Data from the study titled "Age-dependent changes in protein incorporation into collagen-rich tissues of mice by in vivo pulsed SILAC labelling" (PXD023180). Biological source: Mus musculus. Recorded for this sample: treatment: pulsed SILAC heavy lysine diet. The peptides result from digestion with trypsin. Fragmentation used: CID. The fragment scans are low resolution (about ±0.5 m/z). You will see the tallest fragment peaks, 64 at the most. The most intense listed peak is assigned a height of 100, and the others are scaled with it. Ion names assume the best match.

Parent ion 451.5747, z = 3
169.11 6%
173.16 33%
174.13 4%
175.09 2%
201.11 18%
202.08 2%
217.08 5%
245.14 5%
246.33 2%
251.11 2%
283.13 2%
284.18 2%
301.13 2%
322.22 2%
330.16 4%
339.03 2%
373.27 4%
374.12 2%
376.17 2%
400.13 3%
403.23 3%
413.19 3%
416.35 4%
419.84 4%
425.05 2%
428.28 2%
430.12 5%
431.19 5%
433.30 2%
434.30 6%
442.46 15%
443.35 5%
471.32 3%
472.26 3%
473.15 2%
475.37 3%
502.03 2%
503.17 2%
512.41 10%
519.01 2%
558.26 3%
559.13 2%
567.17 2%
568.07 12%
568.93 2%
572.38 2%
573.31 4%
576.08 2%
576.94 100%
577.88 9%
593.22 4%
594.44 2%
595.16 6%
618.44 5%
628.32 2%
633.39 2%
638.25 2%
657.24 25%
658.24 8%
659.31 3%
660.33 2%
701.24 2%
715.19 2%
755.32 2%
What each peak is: 576.94 -> y10 2+, 173.16 -> a2, 201.11 -> b2, 568.07 -> y10-H2O 2+, 512.41 -> y9 2+, 330.16 -> b3, 715.19 -> b7
Peptide candidates:
1. SLEAQADK[Label:13C(6)]YSTK[Label:13C(6)] (very likely)
Molecular formula: C45[13C]12H93N15O22
Intensity explained: 46%
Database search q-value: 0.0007
Protein match: Tropomyosin beta chain (Tpm2, P58774)
Position in protein: 206-217
Taxon: Mus musculus
Precursor neutral mass: 1351.702 Da
Order taken from the database: S1-L2, A4-D7, K8-K12